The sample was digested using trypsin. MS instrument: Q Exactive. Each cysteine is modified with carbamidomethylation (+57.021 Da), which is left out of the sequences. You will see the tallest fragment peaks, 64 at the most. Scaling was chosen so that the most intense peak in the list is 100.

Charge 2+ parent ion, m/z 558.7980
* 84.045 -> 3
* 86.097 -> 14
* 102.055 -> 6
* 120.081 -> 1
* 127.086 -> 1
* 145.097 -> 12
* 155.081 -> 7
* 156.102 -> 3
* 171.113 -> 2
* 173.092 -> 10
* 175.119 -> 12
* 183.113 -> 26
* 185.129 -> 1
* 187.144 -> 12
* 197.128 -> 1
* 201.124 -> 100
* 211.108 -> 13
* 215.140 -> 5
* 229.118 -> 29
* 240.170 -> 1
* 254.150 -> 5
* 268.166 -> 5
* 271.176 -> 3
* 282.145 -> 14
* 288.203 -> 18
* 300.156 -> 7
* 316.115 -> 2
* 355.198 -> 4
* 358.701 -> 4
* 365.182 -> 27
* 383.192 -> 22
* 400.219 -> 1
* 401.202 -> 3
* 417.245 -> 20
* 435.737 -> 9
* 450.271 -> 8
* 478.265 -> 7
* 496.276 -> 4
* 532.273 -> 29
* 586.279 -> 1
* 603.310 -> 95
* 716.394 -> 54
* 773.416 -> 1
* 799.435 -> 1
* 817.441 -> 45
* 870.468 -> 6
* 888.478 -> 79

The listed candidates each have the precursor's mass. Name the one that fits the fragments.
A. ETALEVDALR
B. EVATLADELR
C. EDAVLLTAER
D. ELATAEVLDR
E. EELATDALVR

Answer: B (EVATLADELR). The number of matched b and y ions is 2 for A, 12 for B, 2 for C, 1 for D and 1 for E.

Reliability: almost certain
Fragment matches: 84.045 [immonium E-18]; 86.097 [immonium L/I]; 102.055 [a1]; 145.097 [AT-28 internal]; 155.081 [AT-18 internal]; 171.113 [VA internal]; 173.092 [AT internal]; 175.119 [y1]; 185.129 [LA internal]; 187.144 [TL-28 internal]; 197.128 [TL-18 internal]; 201.124 [a2]; 211.108 [b2-18]; 215.140 [TL internal]; 229.118 [b2]; 271.176 [y2-17]; 282.145 [b3-18]; 288.203 [y2]; 300.156 [b3]; 316.115 [ADE internal]; 358.701 [y6^2]; 383.192 [b4-18]; 400.219 [y3-17]; 401.202 [b4]; 417.245 [y3]; 435.737 [y8-18^2]; 496.276 [b5-18]; 532.273 [y4]; 586.279 [y5-17]; 603.310 [y5]; 716.394 [y6]; 799.435 [y7-18]; 817.441 [y7]; 870.468 [y8-18]; 888.478 [y8]